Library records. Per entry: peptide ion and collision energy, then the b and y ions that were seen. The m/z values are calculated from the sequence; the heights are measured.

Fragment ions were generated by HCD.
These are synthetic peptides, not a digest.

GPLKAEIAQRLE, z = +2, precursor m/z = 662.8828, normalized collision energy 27
148.0604 = 0.414 [y1],
155.0815 = 0.172 [b2],
261.1445 = 0.069 [y2],
268.1656 = 0.207 [b3],
396.2605 = 0.138 [b4],
417.2456 = 0.069 [y3],
467.2976 = 0.172 [b5],
529.3036 = 0.379 [y9²⁺],
532.8142 = 0.172 [b10²⁺],
545.3042 = 0.103 [y4],
589.3562 = 0.276 [b11²⁺],
596.3402 = 0.103 [b6],
616.3413 = 0.276 [y5],
709.4243 = 0.172 [b7],
729.4254 = 0.207 [y6],
780.4614 = 0.069 [b8],
858.4680 = 0.414 [y7],
929.5051 = 1.000 [y8],
1057.6000 = 0.276 [y9],
1170.6841 = 0.069 [y10]

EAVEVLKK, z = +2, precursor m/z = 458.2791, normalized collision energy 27
147.1128 = 0.330 [y1],
201.0870 = 0.410 [b2],
275.2078 = 0.290 [y2],
300.1554 = 0.080 [b3],
308.7050 = 0.070 [y5²⁺],
358.2393 = 0.450 [y6²⁺],
388.2918 = 0.440 [y3],
393.7578 = 0.200 [y7²⁺],
429.1980 = 0.060 [b4],
487.3603 = 0.610 [y4],
528.2664 = 0.050 [b5],
616.4028 = 1.000 [y5],
641.3505 = 0.020 [b6],
715.4713 = 0.640 [y6],
769.4454 = 0.070 [b7],
786.5084 = 0.100 [y7]

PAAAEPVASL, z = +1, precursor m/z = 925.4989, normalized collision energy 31
169.0972 = 0.210 [b2],
219.1339 = 0.040 [y2],
240.1343 = 0.400 [b3],
290.1711 = 0.080 [y3],
311.1714 = 0.450 [b4],
440.2140 = 0.990 [b5],
486.2922 = 1.000 [y5],
537.2667 = 0.220 [b6],
615.3348 = 0.050 [y6],
636.3351 = 0.240 [b7],
707.3723 = 0.170 [b8],
794.4043 = 0.100 [b9]

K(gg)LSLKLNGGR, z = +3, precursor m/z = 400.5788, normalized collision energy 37
175.1190 = 0.340 [y1],
232.1404 = 0.030 [y2],
289.1619 = 0.250 [y3],
322.6956 = 0.270 [y6²⁺],
356.2292 = 0.020 [b2],
379.2376 = 0.070 [y7²⁺],
403.2048 = 0.790 [y4],
422.7536 = 0.260 [y8²⁺],
443.2613 = 0.040 [b3],
456.2873 = 0.270 [b7²⁺],
479.2956 = 0.080 [y9²⁺],
516.2889 = 1.000 [y5],
644.3839 = 0.570 [y6],
757.4679 = 0.130 [y7],
844.4999 = 0.250 [y8],
957.5840 = 0.080 [y9]

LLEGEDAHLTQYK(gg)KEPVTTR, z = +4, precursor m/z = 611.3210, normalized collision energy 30
175.1190 = 0.030 [y1],
227.1754 = 0.210 [b2],
287.1714 = 0.020 [y5²⁺],
356.2180 = 0.020 [b3],
377.2143 = 0.030 [y3],
415.7402 = 0.030 [y7²⁺],
476.2827 = 0.010 [y4],
536.8091 = 0.050 [y8²⁺],
572.3127 = 0.050 [y13³⁺],
573.3355 = 0.340 [y5],
595.9917 = 0.050 [y14³⁺],
618.3408 = 0.050 [y9²⁺],
634.3340 = 0.050 [y15³⁺],
677.3482 = 0.040 [y16³⁺],
682.3701 = 0.030 [y10²⁺],
696.3554 = 0.450 [y17³⁺],
702.3781 = 0.180 [y6],
728.3461 = 0.030 [b7],
732.8939 = 0.150 [y11²⁺],
739.3696 = 1.000 [y18³⁺],
777.0643 = 0.370 [y19³⁺],
789.4359 = 0.160 [y12²⁺],
830.4730 = 0.130 [y7],
857.9654 = 0.140 [y13²⁺],
893.4839 = 0.060 [y14²⁺],
950.9974 = 0.060 [y15²⁺],
1015.5187 = 0.020 [y16²⁺],
1044.0294 = 0.100 [y17²⁺],
1072.6110 = 0.020 [y8],
1108.5508 = 0.020 [y18²⁺]

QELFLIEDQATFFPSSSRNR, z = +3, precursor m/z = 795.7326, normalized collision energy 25
258.1085 = 0.232 [b2],
371.1925 = 0.214 [b3],
402.2096 = 0.054 [y7²⁺],
475.7438 = 0.036 [y8²⁺],
518.2609 = 0.071 [b4],
599.8018 = 0.036 [y10²⁺],
631.3450 = 0.054 [b5],
635.3204 = 0.036 [y11²⁺],
699.3497 = 0.179 [y12²⁺],
744.4291 = 0.018 [b6],
756.8631 = 0.268 [y13²⁺],
821.3844 = 1.000 [y14²⁺],
877.9265 = 0.929 [y15²⁺],
934.4685 = 0.714 [y16²⁺],
1008.0027 = 0.447 [y17²⁺],
1064.5447 = 0.375 [y18²⁺],
1129.0660 = 0.054 [y19²⁺]

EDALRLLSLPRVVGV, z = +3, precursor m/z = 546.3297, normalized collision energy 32
118.0863 = 0.080 [y1],
175.1077 = 0.140 [y2],
245.0768 = 0.040 [b2],
313.7029 = 0.130 [y6²⁺],
349.6952 = 0.010 [b6²⁺],
470.3029 = 0.010 [y9²⁺],
529.3456 = 0.020 [y5],
585.2991 = 0.020 [b5],
604.8955 = 0.060 [y11²⁺],
626.3984 = 1.000 [y6],
632.8723 = 0.020 [b11²⁺],
661.4376 = 0.080 [y12²⁺],
682.4064 = 0.030 [b12²⁺],
696.9561 = 0.240 [y13²⁺],
698.3832 = 0.040 [b6],
731.9407 = 0.050 [b13²⁺],
739.4825 = 0.060 [y7],
754.4696 = 0.110 [y14²⁺],
760.4514 = 0.070 [b14²⁺],
811.4672 = 0.020 [b7],
826.5145 = 0.240 [y8],
898.4993 = 0.060 [b8],
939.5986 = 0.010 [y9],
1011.5833 = 0.010 [b9]

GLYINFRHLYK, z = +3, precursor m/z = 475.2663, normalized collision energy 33
147.1128 = 0.300 [y1],
171.1128 = 0.180 [b2],
310.1761 = 0.490 [y2],
334.1761 = 0.030 [b3],
423.2602 = 0.070 [y3],
432.2480 = 0.040 [y6²⁺],
489.2694 = 0.350 [y7²⁺],
545.8115 = 0.530 [y8²⁺],
560.3191 = 0.060 [y4],
627.3431 = 1.000 [y9²⁺],
716.4202 = 0.070 [y5],
863.4886 = 0.130 [y6],
977.5316 = 0.570 [y7],
1090.6156 = 0.080 [y8]

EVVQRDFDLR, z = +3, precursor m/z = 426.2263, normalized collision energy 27
175.1190 = 0.170 [y1],
229.1183 = 0.030 [b2],
288.2030 = 0.360 [y2],
403.2299 = 0.120 [y3],
411.2169 = 0.300 [y6²⁺],
456.2453 = 0.010 [b4],
475.2462 = 0.890 [y7²⁺],
524.7803 = 1.000 [y8²⁺],
550.2984 = 0.070 [y4],
665.3253 = 0.060 [y5]

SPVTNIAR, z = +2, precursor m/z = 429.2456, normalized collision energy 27
175.1190 = 0.050 [y1],
185.0921 = 0.300 [b2],
246.1561 = 0.050 [y2],
284.1605 = 0.100 [b3],
337.2032 = 0.020 [y6²⁺],
359.2401 = 0.050 [y3],
385.2082 = 0.030 [b4],
385.7296 = 0.590 [y7²⁺],
473.2831 = 0.240 [y4],
574.3307 = 1.000 [y5],
673.3992 = 0.610 [y6],
683.3723 = 0.020 [b7],
770.4519 = 0.050 [y7]

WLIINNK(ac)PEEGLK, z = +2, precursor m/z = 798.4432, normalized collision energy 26
147.1128 = 0.080 [y1],
260.1969 = 0.020 [y2],
300.1707 = 1.000 [b2],
317.2183 = 0.120 [y3],
413.2547 = 0.480 [b3],
446.2609 = 0.070 [y4],
526.3388 = 0.070 [b4],
535.7775 = 0.070 [y9²⁺],
575.3035 = 0.020 [y5],
592.3195 = 0.070 [y10²⁺],
648.8615 = 0.210 [y11²⁺],
672.3563 = 0.750 [y6],
754.4246 = 0.040 [b6],
842.4618 = 0.220 [y7],
924.5302 = 0.100 [b7],
956.5048 = 0.260 [y8],
1070.5476 = 0.780 [y9],
1150.6255 = 0.010 [b9],
1183.6317 = 0.800 [y10],
1279.6681 = 0.040 [b10],
1296.7158 = 0.480 [y11],
1336.6896 = 0.020 [b11],
1409.7998 = 0.050 [y12],
1449.7737 = 0.010 [b12]

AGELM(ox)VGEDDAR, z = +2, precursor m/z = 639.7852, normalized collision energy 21
129.0659 = 0.030 [b2],
175.1190 = 0.030 [y1],
246.1561 = 0.200 [y2],
258.1085 = 0.190 [b3],
361.1830 = 0.040 [y3],
371.1925 = 0.170 [b4],
454.6925 = 0.040 [y8²⁺],
476.2100 = 0.090 [y4],
511.2346 = 0.290 [y9²⁺],
518.2279 = 0.320 [b5],
575.7559 = 0.080 [y10²⁺],
604.2666 = 0.070 [y11²⁺],
605.2526 = 0.100 [y5],
617.2963 = 0.460 [b6],
662.2740 = 1.000 [y6],
674.3178 = 0.060 [b7],
761.3424 = 0.570 [y7],
803.3604 = 0.060 [b8],
908.3778 = 0.460 [y8],
918.3873 = 0.030 [b9],
1021.4619 = 0.110 [y9],
1033.4143 = 0.120 [b10],
1104.4514 = 0.010 [b11]

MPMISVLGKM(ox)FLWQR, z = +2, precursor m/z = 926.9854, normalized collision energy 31
175.1190 = 0.280 [y1],
229.1005 = 0.450 [b2],
303.1775 = 0.160 [y2],
360.1410 = 1.000 [b3],
473.2251 = 0.360 [b4],
489.2568 = 0.240 [y3],
541.2842 = 0.130 [y8²⁺],
560.2571 = 0.170 [b5],
602.3409 = 0.170 [y4],
647.3605 = 0.090 [y10²⁺],
659.3255 = 0.230 [b6],
690.8765 = 0.150 [y11²⁺],
747.4185 = 0.170 [y12²⁺],
749.4093 = 0.210 [y5],
772.4096 = 0.070 [b7],
861.4651 = 0.510 [y14²⁺],
896.4447 = 0.210 [y6],
957.5260 = 0.100 [b9],
1024.5397 = 0.140 [y7],
1081.5612 = 0.860 [y8],
1194.6453 = 0.560 [y9],
1293.7136 = 0.250 [y10],
1380.7456 = 0.720 [y11],
1493.8297 = 0.070 [y12],
1624.8702 = 0.090 [y13]